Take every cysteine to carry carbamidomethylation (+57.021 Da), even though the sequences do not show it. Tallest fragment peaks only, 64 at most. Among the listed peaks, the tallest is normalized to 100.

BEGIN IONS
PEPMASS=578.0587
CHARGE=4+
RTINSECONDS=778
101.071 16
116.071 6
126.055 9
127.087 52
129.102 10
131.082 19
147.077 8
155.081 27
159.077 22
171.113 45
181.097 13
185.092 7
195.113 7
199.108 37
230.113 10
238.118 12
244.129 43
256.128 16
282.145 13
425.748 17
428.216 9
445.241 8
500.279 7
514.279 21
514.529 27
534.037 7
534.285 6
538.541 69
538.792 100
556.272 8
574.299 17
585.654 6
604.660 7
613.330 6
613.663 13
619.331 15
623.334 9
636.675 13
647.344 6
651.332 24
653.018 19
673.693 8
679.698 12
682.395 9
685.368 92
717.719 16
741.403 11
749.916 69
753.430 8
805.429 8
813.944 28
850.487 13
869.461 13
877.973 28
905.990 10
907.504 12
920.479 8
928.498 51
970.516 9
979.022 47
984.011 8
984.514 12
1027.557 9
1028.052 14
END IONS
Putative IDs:
  TGPPTTQQPRPSGPGPAGRPKPQ	0.99
PTMs: none | Error: +0.9 ppm | Explained intensity: 84% | Bonds covered: 14 of 22 | From protein: Synapsin-1 (SYN1, P17600) | Location: 613-635 | Taxon: Homo sapiens | Order not fixed by the main ion series: T1-G2, P9-R10, P11-P14, G18-K21
Ions assigned: 101.071 (immonium Q); 127.087 (internal-GP-CO); 131.082 (a2); 147.077 (y1); 155.081 (internal-GP); 159.077 (b2); 171.113 (internal-PT-CO); 181.097 (internal-PT-H2O); 185.092 (internal-PS); 195.113 (internal-PP); 199.108 (internal-PT); 230.113 (internal-TQ); 238.118 (b3-H2O); 244.129 (y2); 256.128 (b3); 425.748 (y8++); 428.216 (internal-PTTQ); 500.279 (y15+++); 514.279 (y20++++); 514.529 (y20++++ iso1); 538.541 (y21++++); 538.792 (y21++++ iso1); 556.272 (internal-PTTQQ); 585.654 (y17+++); 619.331 (y18+++); 623.334 (y13++); 653.018 (y19+++); 682.395 (y6); 685.368 (y20+++); 717.719 (y21+++); 741.403 (y15-NH3++); 749.916 (y15++); 753.430 (y7); 805.429 (y16-NH3++); 813.944 (y16++); 850.487 (y8); 869.461 (y17-NH3++); 877.973 (y17++); 907.504 (y9); 928.498 (y18++); 970.516 (y19-NH3++); 979.022 (y19++); 1027.557 (y20++); 1028.052 (y20++ iso1)

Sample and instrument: The specimen is from Homo sapiens. Sample details: run type: fraction series; material: post-mortem brain tissue; clinical group: dementia; fraction: ERLIC fraction 05. Method used for fragmentation: HCD.